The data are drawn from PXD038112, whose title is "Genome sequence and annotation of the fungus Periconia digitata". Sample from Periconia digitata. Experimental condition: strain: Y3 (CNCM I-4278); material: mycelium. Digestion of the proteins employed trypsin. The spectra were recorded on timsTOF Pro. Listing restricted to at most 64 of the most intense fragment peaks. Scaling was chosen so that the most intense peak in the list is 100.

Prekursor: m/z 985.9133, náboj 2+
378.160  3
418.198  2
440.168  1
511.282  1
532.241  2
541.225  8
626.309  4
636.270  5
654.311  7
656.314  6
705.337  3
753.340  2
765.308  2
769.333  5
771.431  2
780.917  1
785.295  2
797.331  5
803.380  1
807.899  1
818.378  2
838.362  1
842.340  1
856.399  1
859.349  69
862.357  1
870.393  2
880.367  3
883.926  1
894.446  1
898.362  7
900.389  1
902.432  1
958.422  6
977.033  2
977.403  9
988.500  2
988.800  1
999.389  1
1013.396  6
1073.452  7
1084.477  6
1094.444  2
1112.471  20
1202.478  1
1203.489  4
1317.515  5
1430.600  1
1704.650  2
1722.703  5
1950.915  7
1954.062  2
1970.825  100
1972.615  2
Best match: TFEYLDEDVPDDNENR (99%)
Modifications: none
Elemental formula: C83H119N21O35
Intensity explained: 52%
Bond coverage: 10 of 15
Protein: J domain-containing protein (PDIGIT_LOCUS13171, A0A9W4URB0)
Taxon: Periconia digitata
Residues the ladder does not order: T1-F2, P10-D12, E14-R16
Annotation:
y7	859.349
b9	1112.471
prec-NH3++	977.403
b4	541.225
b7	898.362
b5	654.311
y9	1073.452
y8	958.422
a9	1084.477
b8	1013.396
y11	1317.515
b6	769.333
y13++	797.331
y14	1722.703
b7-H2O	880.367
b3	378.160
y4	532.241
b9-H2O	1094.444
y3	418.198
y12	1430.600
y10	1202.478
y7-NH3	842.340